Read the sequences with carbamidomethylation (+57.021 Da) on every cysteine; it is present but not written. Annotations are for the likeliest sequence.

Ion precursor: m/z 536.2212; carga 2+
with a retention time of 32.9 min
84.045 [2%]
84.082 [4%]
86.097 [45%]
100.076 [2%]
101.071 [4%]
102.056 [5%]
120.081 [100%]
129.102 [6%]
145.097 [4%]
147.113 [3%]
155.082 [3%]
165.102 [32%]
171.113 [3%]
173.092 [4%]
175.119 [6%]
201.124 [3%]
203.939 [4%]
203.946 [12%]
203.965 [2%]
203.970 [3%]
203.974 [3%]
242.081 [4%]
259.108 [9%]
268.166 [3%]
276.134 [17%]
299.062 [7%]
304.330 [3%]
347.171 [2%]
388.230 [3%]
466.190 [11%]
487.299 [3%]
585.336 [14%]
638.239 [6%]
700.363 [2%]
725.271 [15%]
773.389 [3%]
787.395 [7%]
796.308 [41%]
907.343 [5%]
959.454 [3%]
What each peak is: {"175.119": "y1", "466.190": "y3", "638.239": "y5", "725.271": "y6", "796.308": "y7", "276.134": "b2", "347.171": "b3", "907.343": "y8-NH3", "259.108": "b2-NH3", "84.045": "Q-NH3 immonium", "101.071": "Q immonium", "120.081": "F immonium"}
Sequence: FQASGDCMR, very high
Mods: only the fixed ones
Elemental formula: C42H66N14O15S2
Calculated monoisotopic mass: 1070.4273 Da
Explained intensity: 53%
Cleavages seen: 5 of 8
Order not fixed by the main ion series: F1-Q2, G5-D6, C7-M8

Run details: The proteins had been digested by trypsin. Data were collected on Q Exactive.